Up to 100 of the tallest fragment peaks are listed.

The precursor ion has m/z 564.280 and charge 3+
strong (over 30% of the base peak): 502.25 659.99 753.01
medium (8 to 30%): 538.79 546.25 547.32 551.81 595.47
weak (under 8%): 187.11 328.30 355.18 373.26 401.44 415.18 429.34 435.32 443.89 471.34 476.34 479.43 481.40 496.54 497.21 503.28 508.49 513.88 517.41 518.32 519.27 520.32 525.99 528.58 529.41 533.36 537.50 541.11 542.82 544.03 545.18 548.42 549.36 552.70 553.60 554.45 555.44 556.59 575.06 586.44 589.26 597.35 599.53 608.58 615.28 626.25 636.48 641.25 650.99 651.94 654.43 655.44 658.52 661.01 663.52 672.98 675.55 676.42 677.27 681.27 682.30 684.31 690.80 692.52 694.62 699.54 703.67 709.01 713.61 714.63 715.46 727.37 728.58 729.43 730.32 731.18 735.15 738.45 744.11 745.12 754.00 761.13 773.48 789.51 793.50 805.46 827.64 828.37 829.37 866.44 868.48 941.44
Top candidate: DAWEIDRESLELSK - 0.99
PTMs: none | Molecular formula: C73H115N19O27 | Calculated mass: 1689.8210 Da | Matched intensity: 62% | Bond coverage: 10 of 13 | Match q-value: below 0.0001 | Neutral mass: 1689.818 Da | Stretches of unproven order: D1-A2, D6-R7, S13-K14
Annotation: 476.34 = y4, 676.42 = y6 +SL, 805.46 = y7 +E, 538.79 = y9^2 +DR, 595.47 = y10^2 +I, 659.99 = y11^2 +E, 753.01 = y12^2 +W, 187.11 = b2 +DA, 373.26 = b3 +W, 502.25 = b4 +E, 615.28 = b5 +I, 443.89 = b7^2 +DR, 551.81 = b9^2 +ES, 672.98 = b11^2 +LE, 729.43 = b12^2 +L, 503.28 = b4 isotope, 677.27 = y6 isotope

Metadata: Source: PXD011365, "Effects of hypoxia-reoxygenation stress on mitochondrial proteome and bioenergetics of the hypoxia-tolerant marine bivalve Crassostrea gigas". The material is from Magallana gigas. Sample details: material: gill mitochondria; extract: phosphoprotein-enriched mitochondrial proteins. enzyme=trypsin. Fragment m/z values are accurate only to about 0.5.